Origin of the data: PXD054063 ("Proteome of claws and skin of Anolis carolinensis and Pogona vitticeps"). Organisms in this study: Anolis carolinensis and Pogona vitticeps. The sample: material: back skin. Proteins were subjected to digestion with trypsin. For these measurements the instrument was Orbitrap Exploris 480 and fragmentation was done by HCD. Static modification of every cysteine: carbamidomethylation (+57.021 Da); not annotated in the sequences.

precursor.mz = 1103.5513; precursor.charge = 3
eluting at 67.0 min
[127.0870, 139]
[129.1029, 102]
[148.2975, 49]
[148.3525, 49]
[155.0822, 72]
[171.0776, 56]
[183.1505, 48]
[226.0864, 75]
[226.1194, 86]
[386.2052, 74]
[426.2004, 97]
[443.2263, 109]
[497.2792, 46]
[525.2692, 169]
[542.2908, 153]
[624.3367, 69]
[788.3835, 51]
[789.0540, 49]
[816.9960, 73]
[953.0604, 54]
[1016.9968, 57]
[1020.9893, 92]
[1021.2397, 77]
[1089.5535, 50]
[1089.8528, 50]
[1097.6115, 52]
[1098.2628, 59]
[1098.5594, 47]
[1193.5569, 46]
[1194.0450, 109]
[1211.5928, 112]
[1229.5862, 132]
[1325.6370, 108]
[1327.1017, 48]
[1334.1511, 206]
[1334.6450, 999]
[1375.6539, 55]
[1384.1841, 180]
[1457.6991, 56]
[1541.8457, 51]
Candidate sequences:
1) VDK[Carbamyl]GVVPLAGTDGETTTQGLDGLSERCAQYK - 35%
2) other - 65%
Peak assignments: 129.1029 y1-18, 386.2052 b3, 426.2004 b4-17, 443.2263 b4, 525.2692 b5-17, 542.2908 b5, 624.3367 b6-17, 1194.0450 y22^2, 1211.5928 y10, 1325.6370 y25-18^2, 1334.6450 y25^2, 1375.6539 y26-17^2, 1384.1841 y26^2